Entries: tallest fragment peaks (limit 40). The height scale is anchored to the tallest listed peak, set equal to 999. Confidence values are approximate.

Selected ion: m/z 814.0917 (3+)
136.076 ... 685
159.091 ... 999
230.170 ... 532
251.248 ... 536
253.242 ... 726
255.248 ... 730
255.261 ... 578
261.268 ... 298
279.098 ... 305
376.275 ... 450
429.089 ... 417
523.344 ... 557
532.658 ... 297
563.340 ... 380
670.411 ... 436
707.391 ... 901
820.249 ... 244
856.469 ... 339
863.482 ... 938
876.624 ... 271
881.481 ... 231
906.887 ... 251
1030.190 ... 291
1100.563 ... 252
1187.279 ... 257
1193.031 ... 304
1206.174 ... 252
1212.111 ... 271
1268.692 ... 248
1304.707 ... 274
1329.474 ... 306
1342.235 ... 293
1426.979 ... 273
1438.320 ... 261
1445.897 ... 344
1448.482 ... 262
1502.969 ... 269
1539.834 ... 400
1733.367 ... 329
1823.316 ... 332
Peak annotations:
376.275 y1 +K(+229.16)
523.344 y2 +F
670.411 y3 +F
856.469 y5 +GE
563.340 b3 +(+229.16)-LGY
707.391 b5 +SG
863.482 b7 +VG
136.076 imm. Y
159.091 imm. W
230.170 whole tag
Top hit: (+229.16)-LGYSGVGLYDGSWGEFFK(+229.16)
Certainty: 90%
Modifications: a TMT 6/10/11-plex tag on the N-terminus and a TMT 6/10/11-plex tag on K18
Formula: C111[13C]8H168N22[15N]2O31
Error: +0.7 ppm
Bonds covered: 7 of 17
Organism: Cyprinodon variegatus

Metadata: The origin of the sample is Cyprinodon variegatus. Experimental condition: run type: fraction series; material: liver; sex: male; TMT mix: 5 ethinyl estradiol 100 ng/L pools and 5 solvent control (DMSO) pools; time: 7 days exposure. Digestion protease: trypsin. Mass spectrometer: LTQ Orbitrap Elite.